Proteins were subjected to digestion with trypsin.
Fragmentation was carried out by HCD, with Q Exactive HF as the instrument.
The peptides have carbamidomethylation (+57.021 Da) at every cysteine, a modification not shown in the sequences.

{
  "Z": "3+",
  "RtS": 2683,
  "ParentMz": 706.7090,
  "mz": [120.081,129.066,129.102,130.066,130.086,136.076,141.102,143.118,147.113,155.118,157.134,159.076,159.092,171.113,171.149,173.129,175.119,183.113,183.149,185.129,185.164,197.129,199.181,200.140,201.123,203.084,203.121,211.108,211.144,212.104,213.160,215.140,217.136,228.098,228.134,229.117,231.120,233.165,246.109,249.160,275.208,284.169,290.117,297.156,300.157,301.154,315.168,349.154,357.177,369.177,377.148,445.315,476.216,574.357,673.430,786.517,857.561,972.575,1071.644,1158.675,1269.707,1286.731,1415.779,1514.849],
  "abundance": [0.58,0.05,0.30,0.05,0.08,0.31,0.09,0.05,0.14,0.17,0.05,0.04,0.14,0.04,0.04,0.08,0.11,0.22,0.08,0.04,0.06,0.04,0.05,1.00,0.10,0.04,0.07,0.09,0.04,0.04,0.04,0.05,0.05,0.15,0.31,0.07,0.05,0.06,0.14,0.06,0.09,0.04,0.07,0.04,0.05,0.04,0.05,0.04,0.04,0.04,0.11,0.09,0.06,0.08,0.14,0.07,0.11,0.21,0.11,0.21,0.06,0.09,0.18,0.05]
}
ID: NLSSAMVEQSVDAIVEGIKK - 0.99
Modifications: none
Molecular formula: C90H156N24O32S
Share of listed intensity explained: 67%
Cleavages seen: 15 of 19
Peak assignments: 200.14 is a2, 228.13 is b2, 129.10 is y1-H2O, 183.11 is internal LS-H2O, 1158.68 is y11, 972.58 is y9, 1415.78 is y13, 228.10 is internal SSA-H2O, 246.11 is internal SSA, 673.43 is y6, 147.11 is y1, 857.56 is y8, 377.15 is internal SSAM, 1071.64 is y10, 201.12 is internal LS, 1286.73 is y12, 275.21 is y2, 445.32 is y4, 211.11 is b2-NH3, 574.36 is y5, 173.13 is internal LS-CO, 130.09 is y1-NH3, 229.12 is internal VE, 290.12 is internal SAM, 786.52 is y7, 1269.71 is y12-NH3, 185.16 is internal IV-CO, 157.13 is internal AI-CO, 1514.85 is y14, 315.17 is b3, 143.12 is internal GI-CO, 300.16 is internal DAI, 213.16 is internal IV, 185.13 is internal AI, 159.08 is internal SA, 357.18 is internal VEQ, 171.11 is internal GI, 203.08 is internal AM, 297.16 is b3-H2O